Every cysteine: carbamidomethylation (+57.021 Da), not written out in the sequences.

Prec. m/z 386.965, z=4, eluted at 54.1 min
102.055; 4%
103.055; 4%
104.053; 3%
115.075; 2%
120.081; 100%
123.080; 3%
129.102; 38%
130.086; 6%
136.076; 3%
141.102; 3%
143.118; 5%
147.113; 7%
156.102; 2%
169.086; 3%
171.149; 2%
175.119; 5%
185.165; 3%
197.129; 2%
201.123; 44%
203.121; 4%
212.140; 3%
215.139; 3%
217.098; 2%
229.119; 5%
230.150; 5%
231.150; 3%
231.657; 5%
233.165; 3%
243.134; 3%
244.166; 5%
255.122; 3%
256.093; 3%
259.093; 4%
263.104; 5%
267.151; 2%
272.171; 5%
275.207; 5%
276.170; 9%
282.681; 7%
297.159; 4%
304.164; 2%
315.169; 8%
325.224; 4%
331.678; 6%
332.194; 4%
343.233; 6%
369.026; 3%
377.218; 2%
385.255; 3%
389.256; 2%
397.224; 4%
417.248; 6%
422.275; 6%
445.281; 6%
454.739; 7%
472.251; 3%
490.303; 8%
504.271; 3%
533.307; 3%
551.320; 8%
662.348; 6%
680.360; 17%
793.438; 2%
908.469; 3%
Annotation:
147.11 → y1+
275.21 → y2+
422.28 → y3+
551.32 → y4+
680.36 → y5+
793.44 → y6+
397.22 → y6++
908.47 → y7+
454.74 → y7++
230.15 → b2+
343.23 → b3+
490.30 → b4+
129.10 → y1-H2O+
130.09 → y1-NH3+
533.31 → y4-H2O+
662.35 → y5-H2O+
331.68 → y5-H2O++
212.14 → b2-H2O+
325.22 → b3-H2O+
201.12 → internal DI-CO
215.14 → internal IE-CO
229.12 → internal DI
243.13 → internal IE
259.09 → internal EE
263.10 → internal FD
276.17 → internal FK
389.26 → internal KIF
102.06 → imm. E
120.08 → imm. F
Best hit: TKIFFDIEEFKK - confident, 99%
Elemental formula: C75H113N15O20
Monoisotopic mass: 1543.8286 Da
Backbone bonds with an ion: 10 of 11
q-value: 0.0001
Protein match: LINE-1 type transposase domain-containing protein 1 (L1td1, Q587J6)
Location: 755-766
Observed mass: 1543.831 Da

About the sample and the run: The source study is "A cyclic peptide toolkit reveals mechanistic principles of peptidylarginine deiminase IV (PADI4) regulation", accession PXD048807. The material is from Mus musculus. The sample: strain: E14 mouse embryonic stem cells; material: cell lysate; genotype: stable expression of human PADI4; extract: cyclic peptide pull-down. The proteins underwent trypsin digestion. Recorded with HCD fragmentation (instrument: Q Exactive).